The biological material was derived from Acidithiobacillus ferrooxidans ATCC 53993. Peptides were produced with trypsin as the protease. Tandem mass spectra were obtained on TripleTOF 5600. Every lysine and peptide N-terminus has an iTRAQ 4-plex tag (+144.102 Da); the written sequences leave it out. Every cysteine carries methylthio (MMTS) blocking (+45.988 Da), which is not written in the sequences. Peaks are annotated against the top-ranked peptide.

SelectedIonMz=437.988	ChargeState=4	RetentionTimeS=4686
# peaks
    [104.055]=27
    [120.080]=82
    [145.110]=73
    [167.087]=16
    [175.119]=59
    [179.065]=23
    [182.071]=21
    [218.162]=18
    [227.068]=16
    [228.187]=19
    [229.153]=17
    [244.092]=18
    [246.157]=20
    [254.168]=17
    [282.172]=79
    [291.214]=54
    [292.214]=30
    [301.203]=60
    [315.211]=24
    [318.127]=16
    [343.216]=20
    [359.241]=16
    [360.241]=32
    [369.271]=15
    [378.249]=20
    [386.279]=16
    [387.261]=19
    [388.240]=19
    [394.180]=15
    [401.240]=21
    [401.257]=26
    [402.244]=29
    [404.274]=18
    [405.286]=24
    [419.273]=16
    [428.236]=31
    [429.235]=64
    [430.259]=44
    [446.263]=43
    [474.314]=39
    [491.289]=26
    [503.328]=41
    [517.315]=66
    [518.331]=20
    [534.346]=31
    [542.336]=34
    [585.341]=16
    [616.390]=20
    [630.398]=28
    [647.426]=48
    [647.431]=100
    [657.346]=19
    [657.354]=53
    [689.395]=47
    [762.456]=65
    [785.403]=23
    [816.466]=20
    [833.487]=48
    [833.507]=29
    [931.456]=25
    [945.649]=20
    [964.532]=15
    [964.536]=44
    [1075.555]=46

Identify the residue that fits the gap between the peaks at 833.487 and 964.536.
A difference of 131.049 is observed; it matches methionine (M), residue mass 131.040.

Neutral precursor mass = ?
1747.923 Da, calculated as (m/z − 1.00728) × 4.

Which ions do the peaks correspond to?
y1+ +R (175.119) | y3+ +SK (534.346) | y4+ +L (647.431) | y5+ +D (762.456) | y6+ +A (833.487) | y7+ +M (964.536) | b2+ +HF (429.235) | b4+ +LD (657.346) | b5+ +Q (785.403) | y3-NH3+ (517.315) | y4-NH3+ (630.398) | y4-H2O++ (315.211) | y6-NH3+ (816.466) | a2+ (401.240) | internal-DQ (244.092) | Imm-F (120.080) | tag ion (145.110)

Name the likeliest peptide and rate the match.
HFLDQMADLSKR 0.99

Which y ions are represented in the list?
y1, y3, y4, y5, y6 and y7.

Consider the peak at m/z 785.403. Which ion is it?
The peak at m/z 785.403 is assigned to b5+, which represents the first 5 residues (HFLDQ), charge 1+.

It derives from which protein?
4a-hydroxytetrahydrobiopterin dehydratase (DN052_07780, A0A2W1K303), residues 35 to 46; number of other genes with the same peptide: 1.

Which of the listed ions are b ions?
b2, b4 and b5.